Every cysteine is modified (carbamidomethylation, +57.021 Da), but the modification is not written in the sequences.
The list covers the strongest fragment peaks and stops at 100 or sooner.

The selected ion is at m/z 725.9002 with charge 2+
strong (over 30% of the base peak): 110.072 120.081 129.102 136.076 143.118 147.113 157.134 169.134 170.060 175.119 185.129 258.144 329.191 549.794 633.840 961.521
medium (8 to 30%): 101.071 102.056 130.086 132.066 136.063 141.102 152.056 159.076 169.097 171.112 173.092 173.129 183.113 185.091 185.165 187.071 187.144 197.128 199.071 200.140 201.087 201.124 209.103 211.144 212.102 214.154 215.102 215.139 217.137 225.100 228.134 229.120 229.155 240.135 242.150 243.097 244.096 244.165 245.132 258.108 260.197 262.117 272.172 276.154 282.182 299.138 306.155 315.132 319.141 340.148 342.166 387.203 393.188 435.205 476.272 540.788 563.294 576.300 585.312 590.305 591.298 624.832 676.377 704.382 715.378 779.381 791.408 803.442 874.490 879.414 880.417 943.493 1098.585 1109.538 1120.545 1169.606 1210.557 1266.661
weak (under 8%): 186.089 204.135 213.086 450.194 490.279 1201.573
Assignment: ALPAHSAVLDSLQ(+0.98)K 0.99
Precursor error: +2.1 ppm | Species: Caenorhabditis elegans | Measured neutral mass: 1449.786 Da | Residues the ladder does not order: A1-L2, S11-L12
Assigned peaks:
imm H: 110.072
y1-18: 129.102
y1-17: 130.086
int(PA-28): 141.102
int(AV-28): 143.118
y1: 147.113
a2: 157.134
int(SA): 159.076
int(PA): 169.097
int(AV): 171.112
int(SL-28): 173.129
int(SL-18): 183.113
b2: 185.129
int(SL): 201.124
int(AH): 209.103
int(LP): 211.144
int(HS): 225.100
int(LD): 229.120
y2-18: 258.144
y2: 276.154
b3: 282.182
int(PAH): 306.155
int(PAHS): 393.188
y4: 476.272
b5: 490.279
y10-18^2+: 540.788
y10^2+: 549.794
int(PAHSAV): 563.294
y11-18^2+: 576.300
y11^2+: 585.312
y5: 591.298
y12-18^2+: 624.832
y12^2+: 633.840
y6: 704.382
y7: 803.442
y8: 874.490
y9: 961.521
y10: 1098.585
y11: 1169.606
y12: 1266.661

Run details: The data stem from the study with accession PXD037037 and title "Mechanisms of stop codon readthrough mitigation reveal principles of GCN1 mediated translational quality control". Organisms in this study: Caenorhabditis elegans and Homo sapiens. Protein cleavage by trypsin. Instrument = Q Exactive HF; fragmentation = HCD.